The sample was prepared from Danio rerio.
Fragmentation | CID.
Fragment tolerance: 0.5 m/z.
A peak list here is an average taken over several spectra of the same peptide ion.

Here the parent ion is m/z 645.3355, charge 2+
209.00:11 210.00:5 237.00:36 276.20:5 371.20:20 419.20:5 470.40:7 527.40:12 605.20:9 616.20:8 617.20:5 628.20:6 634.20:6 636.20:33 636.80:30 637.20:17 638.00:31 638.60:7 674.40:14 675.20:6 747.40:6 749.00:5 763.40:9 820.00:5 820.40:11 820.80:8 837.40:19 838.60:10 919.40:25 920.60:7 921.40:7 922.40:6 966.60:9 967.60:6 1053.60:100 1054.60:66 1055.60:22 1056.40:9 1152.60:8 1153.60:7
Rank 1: HVSEYFGVPVR (99%)
Modifications: none | Formula: C60H88N16O16 | Monoisotopic mass: 1288.6564 Da | Intensity explained: 67% | Cleavages seen: 8 of 10 | Order taken from the database: P9-R11
Labelled peaks:
1053.60: y9
1054.60: y9 iso1
237.00: b2
636.20: precursor-H2O^2
919.40: b8
371.20: y3
837.40: y7
674.40: y6
527.40: y5
209.00: a2
820.40: b7
838.60: y7 iso1
763.40: b6
966.60: y8
616.20: b5
1152.60: y10
920.60: b8 iso1
470.40: y4
967.60: y8 iso1
419.20: y7^2